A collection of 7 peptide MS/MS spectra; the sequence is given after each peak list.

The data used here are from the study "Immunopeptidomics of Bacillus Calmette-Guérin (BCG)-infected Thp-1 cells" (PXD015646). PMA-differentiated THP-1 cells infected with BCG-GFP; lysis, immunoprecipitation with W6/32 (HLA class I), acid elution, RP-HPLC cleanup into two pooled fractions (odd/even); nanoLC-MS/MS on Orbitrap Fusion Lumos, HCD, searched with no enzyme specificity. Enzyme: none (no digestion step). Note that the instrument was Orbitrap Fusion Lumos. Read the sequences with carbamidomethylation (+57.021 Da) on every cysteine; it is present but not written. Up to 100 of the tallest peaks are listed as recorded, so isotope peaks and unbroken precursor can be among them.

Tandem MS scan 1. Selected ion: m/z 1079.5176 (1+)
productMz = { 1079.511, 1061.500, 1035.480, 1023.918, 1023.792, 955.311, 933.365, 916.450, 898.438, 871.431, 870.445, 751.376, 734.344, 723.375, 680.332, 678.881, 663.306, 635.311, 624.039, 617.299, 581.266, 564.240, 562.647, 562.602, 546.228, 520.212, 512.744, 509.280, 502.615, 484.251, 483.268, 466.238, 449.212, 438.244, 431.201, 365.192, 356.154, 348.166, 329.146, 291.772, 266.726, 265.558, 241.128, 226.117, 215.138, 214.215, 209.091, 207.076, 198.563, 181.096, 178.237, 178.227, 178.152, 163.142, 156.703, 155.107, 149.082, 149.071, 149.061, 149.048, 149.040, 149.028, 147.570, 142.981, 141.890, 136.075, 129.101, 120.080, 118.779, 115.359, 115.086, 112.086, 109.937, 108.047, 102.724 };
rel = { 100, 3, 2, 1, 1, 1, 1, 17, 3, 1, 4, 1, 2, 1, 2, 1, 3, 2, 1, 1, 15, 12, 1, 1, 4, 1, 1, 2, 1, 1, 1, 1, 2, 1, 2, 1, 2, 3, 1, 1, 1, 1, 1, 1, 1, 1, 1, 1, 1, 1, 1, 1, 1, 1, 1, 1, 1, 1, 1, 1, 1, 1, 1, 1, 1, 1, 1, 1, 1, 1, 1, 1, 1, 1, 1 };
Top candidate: [-17.0265]-QPRTDVAFY (99%)
Assignments:
329.146	y2
871.431	y7
209.091	b2
365.192	b3
466.238	b4
581.266	b5
680.332	b6
751.376	b7
898.438	b8
449.212	b4-NH3
564.240	b5-NH3
663.306	b6-NH3
734.344	b7-NH3
181.096	a2
438.244	a4
723.375	a7
870.445	a8
1061.500	precursor-H2O
1079.511	precursor
112.086	immonium R-NH3
120.080	immonium F
136.075	immonium Y

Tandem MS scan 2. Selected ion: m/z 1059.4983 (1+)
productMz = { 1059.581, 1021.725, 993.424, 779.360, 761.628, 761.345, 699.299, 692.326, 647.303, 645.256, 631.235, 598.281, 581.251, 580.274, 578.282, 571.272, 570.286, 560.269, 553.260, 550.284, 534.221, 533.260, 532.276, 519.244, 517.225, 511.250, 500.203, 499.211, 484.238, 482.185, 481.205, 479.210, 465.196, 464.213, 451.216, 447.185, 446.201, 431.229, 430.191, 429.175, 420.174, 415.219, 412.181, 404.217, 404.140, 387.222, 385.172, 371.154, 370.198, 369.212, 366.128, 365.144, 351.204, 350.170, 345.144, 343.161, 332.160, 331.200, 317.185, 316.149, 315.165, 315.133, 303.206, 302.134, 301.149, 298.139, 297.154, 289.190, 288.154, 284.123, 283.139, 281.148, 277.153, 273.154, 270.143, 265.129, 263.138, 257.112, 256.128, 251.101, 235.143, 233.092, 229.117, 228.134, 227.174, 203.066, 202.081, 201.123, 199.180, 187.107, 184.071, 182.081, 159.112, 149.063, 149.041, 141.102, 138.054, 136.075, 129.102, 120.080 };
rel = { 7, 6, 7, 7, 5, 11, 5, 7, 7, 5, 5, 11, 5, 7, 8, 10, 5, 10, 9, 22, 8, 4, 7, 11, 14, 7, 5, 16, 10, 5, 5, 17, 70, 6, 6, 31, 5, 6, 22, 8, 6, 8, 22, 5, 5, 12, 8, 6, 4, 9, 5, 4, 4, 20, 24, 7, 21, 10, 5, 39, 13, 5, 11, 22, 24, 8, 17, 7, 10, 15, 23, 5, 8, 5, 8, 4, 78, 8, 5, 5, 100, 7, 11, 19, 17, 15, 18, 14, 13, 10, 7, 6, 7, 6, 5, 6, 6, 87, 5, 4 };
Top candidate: YVSDINSVY (99%)
Assignments:
182.081	y1
281.148	y2
263.138	b2
350.170	b3
465.196	b4
578.282	b5
692.326	b6
779.360	b7
464.213	y4-H2O
447.185	b4-H2O
560.269	b5-H2O
761.345	b7-H2O
235.143	a2
550.284	a5
283.139	int NSV-H2O
284.123	int VSD-H2O
297.154	int INS-H2O
298.139	int SDI-H2O
301.149	int NSV
302.134	int VSD
315.165	int INS
316.149	int SDI
343.161	int DIN
415.219	int VSDI
430.191	int SDIN
136.075	immonium Y

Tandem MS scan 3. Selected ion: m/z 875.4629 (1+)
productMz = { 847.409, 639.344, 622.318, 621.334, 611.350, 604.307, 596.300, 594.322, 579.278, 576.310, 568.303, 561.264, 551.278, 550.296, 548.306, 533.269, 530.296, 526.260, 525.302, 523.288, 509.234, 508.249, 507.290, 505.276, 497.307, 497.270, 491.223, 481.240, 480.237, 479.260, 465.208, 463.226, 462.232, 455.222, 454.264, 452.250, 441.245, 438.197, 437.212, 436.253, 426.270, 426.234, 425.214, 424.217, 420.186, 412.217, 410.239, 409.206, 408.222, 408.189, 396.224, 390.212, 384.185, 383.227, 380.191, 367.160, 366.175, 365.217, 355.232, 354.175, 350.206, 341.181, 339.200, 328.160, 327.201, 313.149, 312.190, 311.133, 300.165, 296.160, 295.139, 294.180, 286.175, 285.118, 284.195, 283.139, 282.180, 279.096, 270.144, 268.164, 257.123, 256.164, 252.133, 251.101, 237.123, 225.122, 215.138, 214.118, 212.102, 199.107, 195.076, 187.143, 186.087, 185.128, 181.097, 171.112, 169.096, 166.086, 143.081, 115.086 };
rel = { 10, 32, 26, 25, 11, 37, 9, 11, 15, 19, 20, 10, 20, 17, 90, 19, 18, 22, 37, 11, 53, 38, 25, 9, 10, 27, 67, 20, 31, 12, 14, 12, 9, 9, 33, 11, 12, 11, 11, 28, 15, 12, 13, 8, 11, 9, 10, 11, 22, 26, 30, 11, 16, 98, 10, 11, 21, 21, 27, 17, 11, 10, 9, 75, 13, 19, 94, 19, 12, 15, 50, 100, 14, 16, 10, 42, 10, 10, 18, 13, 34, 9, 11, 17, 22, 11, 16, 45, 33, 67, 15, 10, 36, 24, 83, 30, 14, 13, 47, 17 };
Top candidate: AAANPTLAF (99%)
Assignments:
166.086	y1
237.123	y2
350.206	y3
548.306	y5
143.081	b2
214.118	b3
328.160	b4
425.214	b5
526.260	b6
639.344	b7
530.296	y5-H2O
311.133	b4-NH3
408.189	b5-NH3
508.249	b6-H2O
509.234	b6-NH3
621.334	b7-H2O
622.318	b7-NH3
115.086	a2
300.165	a4
611.350	a7
257.123	int AAN
268.164	int TLA-H2O
283.139	int ANP
286.175	int TLA
294.180	int PTL-H2O
295.139	int NPT-H2O
312.190	int PTL
313.149	int NPT
354.175	int AANP
383.227	int PTLA
384.185	int ANPT
426.234	int NPTL

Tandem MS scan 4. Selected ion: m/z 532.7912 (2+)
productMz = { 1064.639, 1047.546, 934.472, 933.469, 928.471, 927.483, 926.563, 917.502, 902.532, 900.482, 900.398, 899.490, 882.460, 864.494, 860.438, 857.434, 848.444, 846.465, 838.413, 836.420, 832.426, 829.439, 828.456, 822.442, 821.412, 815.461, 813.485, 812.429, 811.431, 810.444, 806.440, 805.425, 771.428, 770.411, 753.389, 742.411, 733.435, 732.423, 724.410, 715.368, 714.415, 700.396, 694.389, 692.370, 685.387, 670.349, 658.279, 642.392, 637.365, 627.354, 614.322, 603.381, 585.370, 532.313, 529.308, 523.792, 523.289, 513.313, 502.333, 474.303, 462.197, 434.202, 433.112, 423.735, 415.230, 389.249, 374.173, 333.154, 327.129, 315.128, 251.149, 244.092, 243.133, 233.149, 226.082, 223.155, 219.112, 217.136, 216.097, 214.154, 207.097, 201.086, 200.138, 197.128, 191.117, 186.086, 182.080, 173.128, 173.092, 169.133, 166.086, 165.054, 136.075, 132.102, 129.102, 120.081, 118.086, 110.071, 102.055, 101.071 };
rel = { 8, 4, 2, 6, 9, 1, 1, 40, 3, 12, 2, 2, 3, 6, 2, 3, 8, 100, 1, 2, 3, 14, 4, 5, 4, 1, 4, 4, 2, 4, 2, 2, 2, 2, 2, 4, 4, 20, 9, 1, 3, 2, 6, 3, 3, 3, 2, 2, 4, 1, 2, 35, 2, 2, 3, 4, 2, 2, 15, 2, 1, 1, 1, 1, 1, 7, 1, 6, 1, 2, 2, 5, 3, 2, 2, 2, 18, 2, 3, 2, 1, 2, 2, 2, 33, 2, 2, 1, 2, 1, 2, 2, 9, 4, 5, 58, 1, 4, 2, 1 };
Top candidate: FANETLRTL (99%)
Assignments:
132.102	y1
233.149	y2
389.249	y3
502.333	y4
603.381	y5
732.423	y6
846.465	y7
423.735	y7^2
917.502	y8
219.112	b2
333.154	b3
462.197	b4
832.426	b7
933.469	b8
585.370	y5-H2O
714.415	y6-H2O
828.456	y7-H2O
829.439	y7-NH3
899.490	y8-H2O
900.482	y8-NH3
191.117	a2
434.202	a4
186.086	int AN
216.097	int NE-CO
226.082	int NE-H2O
244.092	int NE
315.128	int ANE
102.055	immonium E
120.081	immonium F
934.472	b8+i

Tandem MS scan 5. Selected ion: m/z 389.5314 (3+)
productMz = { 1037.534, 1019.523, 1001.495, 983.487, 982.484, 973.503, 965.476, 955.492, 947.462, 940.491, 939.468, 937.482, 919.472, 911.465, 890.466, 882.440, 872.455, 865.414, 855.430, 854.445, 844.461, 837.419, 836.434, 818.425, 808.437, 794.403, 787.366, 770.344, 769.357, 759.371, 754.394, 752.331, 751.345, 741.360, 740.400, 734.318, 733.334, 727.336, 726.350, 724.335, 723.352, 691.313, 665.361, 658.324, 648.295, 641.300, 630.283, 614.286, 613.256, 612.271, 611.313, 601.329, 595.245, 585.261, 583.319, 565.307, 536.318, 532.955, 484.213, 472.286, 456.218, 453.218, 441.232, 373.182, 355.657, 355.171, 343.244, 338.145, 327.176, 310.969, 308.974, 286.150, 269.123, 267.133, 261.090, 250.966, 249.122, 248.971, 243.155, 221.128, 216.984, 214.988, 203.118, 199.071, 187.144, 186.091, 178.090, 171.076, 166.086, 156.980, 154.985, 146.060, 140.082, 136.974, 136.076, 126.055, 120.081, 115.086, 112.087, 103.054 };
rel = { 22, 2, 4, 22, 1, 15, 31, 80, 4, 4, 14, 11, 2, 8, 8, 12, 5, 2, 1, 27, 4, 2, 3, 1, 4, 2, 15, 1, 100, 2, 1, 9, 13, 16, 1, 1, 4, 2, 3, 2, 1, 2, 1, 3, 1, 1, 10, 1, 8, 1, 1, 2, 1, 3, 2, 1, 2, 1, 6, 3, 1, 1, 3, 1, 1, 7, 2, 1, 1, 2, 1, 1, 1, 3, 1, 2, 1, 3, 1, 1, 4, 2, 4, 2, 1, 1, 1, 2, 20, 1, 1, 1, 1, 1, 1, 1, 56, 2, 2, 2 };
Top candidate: ESREERLTF (99%)
Assignments:
166.086	y1
267.133	y2
536.318	y4
665.361	y5
794.403	y6
1037.534	y8
373.182	b3
787.366	b6
1001.495	b8
249.122	y2-H2O
1019.523	y8-H2O
199.071	b2-H2O
355.171	b3-H2O
178.090	b3-H2O^2
484.213	b4-H2O
613.256	b5-H2O
769.357	b6-H2O
770.344	b6-NH3
882.440	b7-H2O
983.487	b8-H2O
759.371	a6
973.503	a8
286.150	int RE
112.087	immonium R-NH3
120.081	immonium F

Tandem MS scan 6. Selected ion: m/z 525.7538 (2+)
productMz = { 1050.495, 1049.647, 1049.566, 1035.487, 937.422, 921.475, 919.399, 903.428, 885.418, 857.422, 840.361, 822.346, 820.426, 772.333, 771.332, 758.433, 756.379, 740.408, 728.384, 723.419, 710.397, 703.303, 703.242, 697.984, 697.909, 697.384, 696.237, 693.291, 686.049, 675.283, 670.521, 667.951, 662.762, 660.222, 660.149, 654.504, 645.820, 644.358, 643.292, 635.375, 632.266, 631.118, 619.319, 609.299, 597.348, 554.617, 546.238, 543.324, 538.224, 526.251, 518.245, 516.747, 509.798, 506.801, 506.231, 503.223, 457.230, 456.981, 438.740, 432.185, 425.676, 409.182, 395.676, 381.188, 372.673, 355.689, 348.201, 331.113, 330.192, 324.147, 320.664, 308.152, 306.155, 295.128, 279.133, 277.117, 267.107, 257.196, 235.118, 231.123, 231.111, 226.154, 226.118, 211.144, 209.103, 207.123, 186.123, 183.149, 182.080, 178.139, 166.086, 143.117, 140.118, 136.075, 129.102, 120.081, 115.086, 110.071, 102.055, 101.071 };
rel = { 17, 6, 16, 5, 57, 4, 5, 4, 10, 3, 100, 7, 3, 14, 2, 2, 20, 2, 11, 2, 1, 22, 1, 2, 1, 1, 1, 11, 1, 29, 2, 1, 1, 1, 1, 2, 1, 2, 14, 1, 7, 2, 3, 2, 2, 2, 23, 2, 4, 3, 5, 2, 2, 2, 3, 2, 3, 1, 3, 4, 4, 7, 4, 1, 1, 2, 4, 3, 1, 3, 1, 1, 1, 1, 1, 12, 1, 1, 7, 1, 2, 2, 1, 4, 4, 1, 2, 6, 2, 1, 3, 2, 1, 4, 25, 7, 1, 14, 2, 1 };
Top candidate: LPHAEAHEF (99%)
Assignments:
166.086	y1
295.128	y2
432.185	y3
503.223	y4
632.266	y5
703.303	y6
840.361	y7
937.422	y8
211.144	b2
348.201	b3
619.319	b6
756.379	b7
885.418	b8
277.117	y2-H2O
822.346	y7-H2O
919.399	y8-H2O
330.192	b3-H2O
183.149	a2
728.384	a7
857.422	a8
516.747	precursor-H2O^2
1050.495	precursor
207.123	int PH-CO
209.103	int HA
235.118	int PH
267.107	int HE
306.155	int PHA
409.182	int HAEA
506.231	int PHAEA
643.292	int PHAEAH
102.055	immonium E
110.071	immonium H
120.081	immonium F

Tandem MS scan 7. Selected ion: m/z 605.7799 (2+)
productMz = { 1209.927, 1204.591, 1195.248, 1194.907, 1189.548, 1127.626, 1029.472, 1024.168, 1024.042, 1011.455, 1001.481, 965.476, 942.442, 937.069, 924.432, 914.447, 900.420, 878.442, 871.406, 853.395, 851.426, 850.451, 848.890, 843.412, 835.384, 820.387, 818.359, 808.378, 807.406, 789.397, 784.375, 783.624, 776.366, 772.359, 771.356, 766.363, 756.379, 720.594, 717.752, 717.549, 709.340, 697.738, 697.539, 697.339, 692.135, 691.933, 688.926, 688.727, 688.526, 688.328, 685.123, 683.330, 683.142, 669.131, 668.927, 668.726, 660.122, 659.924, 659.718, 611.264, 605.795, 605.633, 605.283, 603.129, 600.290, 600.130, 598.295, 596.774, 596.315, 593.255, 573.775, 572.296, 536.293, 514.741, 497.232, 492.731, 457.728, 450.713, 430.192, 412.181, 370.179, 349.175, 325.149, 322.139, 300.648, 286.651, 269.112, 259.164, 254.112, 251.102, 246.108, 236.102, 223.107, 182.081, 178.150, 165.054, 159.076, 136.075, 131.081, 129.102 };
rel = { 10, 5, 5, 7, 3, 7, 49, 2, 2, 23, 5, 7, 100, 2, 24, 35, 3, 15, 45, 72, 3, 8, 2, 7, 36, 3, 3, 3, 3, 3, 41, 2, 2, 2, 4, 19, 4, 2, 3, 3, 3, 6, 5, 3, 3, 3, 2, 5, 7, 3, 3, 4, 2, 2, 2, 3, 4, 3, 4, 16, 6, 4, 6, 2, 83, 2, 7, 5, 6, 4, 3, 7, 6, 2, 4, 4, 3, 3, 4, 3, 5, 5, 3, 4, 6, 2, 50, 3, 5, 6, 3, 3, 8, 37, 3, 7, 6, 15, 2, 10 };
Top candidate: M[+15.9949]PRAQPSSASY (99%)
Assignments:
182.081	y1
269.112	y2
611.264	y6
600.290	b5
300.648	b5^2
697.339	b6
349.175	b6^2
784.375	b7
871.406	b8
942.442	b9
1029.472	b10
251.102	y2-H2O
322.139	y3-H2O
593.255	y6-H2O
536.293	b5-CH4SO
766.363	b7-H2O
807.406	b8-CH4SO
853.395	b8-H2O
878.442	b9-CH4SO
924.432	b9-H2O
965.476	b10-CH4SO
1011.455	b10-H2O
572.296	a5
756.379	a7
843.412	a8
914.447	a9
1001.481	a10
573.775	precursor-CH4SO^2
596.774	precursor-H2O^2
131.081	int SA-CO
159.076	int SA
246.108	int SSA
430.192	int PSSAS
136.075	immonium Y